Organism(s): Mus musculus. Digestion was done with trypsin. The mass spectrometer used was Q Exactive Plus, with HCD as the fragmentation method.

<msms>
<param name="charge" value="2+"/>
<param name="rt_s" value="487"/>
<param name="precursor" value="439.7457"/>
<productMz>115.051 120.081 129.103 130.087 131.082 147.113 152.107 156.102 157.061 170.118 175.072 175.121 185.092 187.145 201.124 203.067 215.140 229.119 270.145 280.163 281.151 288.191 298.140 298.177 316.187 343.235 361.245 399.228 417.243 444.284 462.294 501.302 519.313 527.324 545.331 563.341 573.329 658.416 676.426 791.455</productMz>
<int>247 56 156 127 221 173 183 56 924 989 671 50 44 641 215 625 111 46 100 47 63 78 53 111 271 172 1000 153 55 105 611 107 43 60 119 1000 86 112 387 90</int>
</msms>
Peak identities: [(147.113, "y1 +K"), (361.245, "y2 +K[hydroxyisobutyryl]"), (462.294, "y3 +T"), (563.341, "y4 +T"), (676.426, "y5 +L"), (791.455, "y6 +D"), (203.067, "b2 +SD"), (129.103, "y1-H2O"), (130.087, "y1-NH3"), (343.235, "y2-H2O"), (444.284, "y3-H2O"), (545.331, "y4-H2O"), (658.416, "y5-H2O"), (298.140, "b3-H2O"), (175.072, "a2"), (187.145, "internal LT-CO"), (201.124, "internal DL-CO"), (215.140, "internal LT"), (229.119, "internal DL"), (288.191, "internal TK[hydroxyisobutyryl]-CO"), (298.177, "internal TK[hydroxyisobutyryl]-H2O"), (316.187, "internal TK[hydroxyisobutyryl]")]
Potential peptides:
- SDLTTK[hydroxyisobutyryl]K (confidence 90%)
Modified residues: hydroxyisobutyrylation on K6
Monoisotopic mass: 877.4757 Da
Precursor error: +1.3 ppm
Backbone bonds with an ion: 6 of 6
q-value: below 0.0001
Source protein: Ras-related protein Rab-1B (Rab1b, Q9D1G1)
Residues: 123-129
Order not shown by the fragments: none